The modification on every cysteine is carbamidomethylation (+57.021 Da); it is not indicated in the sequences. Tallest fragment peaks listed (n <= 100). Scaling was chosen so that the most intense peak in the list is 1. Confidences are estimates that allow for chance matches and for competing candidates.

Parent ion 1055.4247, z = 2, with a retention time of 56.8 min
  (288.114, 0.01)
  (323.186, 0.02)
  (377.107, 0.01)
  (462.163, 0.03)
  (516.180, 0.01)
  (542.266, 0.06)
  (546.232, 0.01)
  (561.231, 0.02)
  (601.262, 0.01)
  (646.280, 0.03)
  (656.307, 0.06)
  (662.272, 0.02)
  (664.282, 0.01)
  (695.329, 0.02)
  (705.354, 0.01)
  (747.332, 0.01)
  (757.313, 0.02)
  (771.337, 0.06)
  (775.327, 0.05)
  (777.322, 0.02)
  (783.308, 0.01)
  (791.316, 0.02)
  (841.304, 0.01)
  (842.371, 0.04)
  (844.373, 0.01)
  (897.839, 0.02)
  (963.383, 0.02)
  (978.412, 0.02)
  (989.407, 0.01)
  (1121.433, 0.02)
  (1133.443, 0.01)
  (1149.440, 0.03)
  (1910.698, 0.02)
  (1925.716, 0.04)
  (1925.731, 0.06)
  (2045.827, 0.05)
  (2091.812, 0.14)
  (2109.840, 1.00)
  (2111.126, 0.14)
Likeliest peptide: AIMDNTEWCM(ox)ADNGYFR
Match confidence: 99%
Other candidates: none found
PTMs: oxidation on M10 | Monoisotopic mass: 2108.8390 Da | Matched intensity: 69% | Cleavages seen: 11 of 16 | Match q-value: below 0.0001 | Order not shown by the fragments: A1-I2, D4-N5, G14-R17
Fragment assignments: y4+ at 542.266, y5+ at 656.307, y6+ at 771.337, y7+ at 842.371, y8+ at 989.407, y9+ at 1149.440, y12++ at 783.308, y14++ at 897.839, y15+ at 1925.731, b6+ at 646.280, b7+ at 775.327, b9+ at 1121.433, b7-H2O+ at 757.313, a7+ at 747.332, parent+ at 2109.840, internal-MDNT at 462.163

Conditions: Digested with trypsin.